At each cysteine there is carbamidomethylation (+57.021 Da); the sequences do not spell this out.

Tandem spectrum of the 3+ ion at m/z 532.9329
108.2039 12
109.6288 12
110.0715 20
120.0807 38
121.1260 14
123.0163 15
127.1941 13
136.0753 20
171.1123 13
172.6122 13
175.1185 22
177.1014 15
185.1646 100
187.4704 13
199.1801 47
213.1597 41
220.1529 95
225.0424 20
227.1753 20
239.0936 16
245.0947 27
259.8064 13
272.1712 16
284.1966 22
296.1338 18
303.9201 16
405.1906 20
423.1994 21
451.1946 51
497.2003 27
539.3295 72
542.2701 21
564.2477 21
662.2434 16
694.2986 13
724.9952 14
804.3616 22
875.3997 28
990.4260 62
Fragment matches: 110.07 imm(H), 120.08 imm(F), 136.08 imm(Y), 175.12 y1, 185.16 a2, 213.16 b2, 296.13 int(TGH), 497.20 int(AFN[Deamidated]Y), 542.27 y4, 564.25 y9^2, 804.36 y6, 875.40 y7, 990.43 y8
Rank 1: VLVTGHDAFN[Deamidated]YFGR - 0.98
Monoisotopic mass: 1595.7732 Da | Cleavages seen: 7 of 13 | Neutral mass: 1595.777 Da | Residues the ladder does not order: V1-L2, V3-G5, F9-N10, Y11-G13

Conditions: Digestion: trypsin.